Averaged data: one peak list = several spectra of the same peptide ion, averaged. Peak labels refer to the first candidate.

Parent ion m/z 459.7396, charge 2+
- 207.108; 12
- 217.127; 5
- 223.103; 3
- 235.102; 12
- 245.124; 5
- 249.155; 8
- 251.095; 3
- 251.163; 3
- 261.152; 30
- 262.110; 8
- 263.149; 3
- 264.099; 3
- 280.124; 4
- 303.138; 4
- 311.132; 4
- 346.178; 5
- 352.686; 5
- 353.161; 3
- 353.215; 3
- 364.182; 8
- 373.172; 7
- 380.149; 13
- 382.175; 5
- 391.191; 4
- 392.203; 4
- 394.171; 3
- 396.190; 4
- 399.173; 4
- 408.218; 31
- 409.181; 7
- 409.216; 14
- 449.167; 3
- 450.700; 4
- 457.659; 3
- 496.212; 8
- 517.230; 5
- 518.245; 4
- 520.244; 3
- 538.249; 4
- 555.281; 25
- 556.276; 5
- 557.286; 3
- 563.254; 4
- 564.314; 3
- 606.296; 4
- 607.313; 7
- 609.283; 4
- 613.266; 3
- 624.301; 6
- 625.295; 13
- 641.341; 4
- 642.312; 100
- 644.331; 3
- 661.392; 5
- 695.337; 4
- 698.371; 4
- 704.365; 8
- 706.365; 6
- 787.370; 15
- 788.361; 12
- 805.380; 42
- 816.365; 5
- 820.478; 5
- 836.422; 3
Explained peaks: y(2) 261.15; y(3) 408.22; y(4) 555.28; y(5) 642.31; y(6) 805.38; b(3) 364.18; y(3)-NH3 391.19; y(4)-NH3 538.25; y(5)-H2O 624.30; y(5)-NH3 625.30; y(6)-H2O 787.37; y(6)-NH3 788.36; b(3)-H2O 346.18; a(2) 249.16; SF-CO internal 207.11; YS-CO internal 223.10; SF internal 235.10; YS internal 251.10; FN internal 262.11; SFF internal 382.18; FFN internal 409.18; SFFN internal 496.21; y(3) M+1 409.22; y(4) M+1 556.28; y(4) M+2 557.29
Proposed sequence: LYSFFNK 0.99
PTMs: none; Monoisotopic mass: 917.4647 Da; Cleavages seen: 5 of 6; Source protein: NADH-ubiquinone oxidoreductase chain 5 (ND5, Q36284); Protein's organism: Zea mays; Residues the ladder does not order: N6-K7

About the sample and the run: The specimen is from Zea mays. MS/MS fragmentation: CID.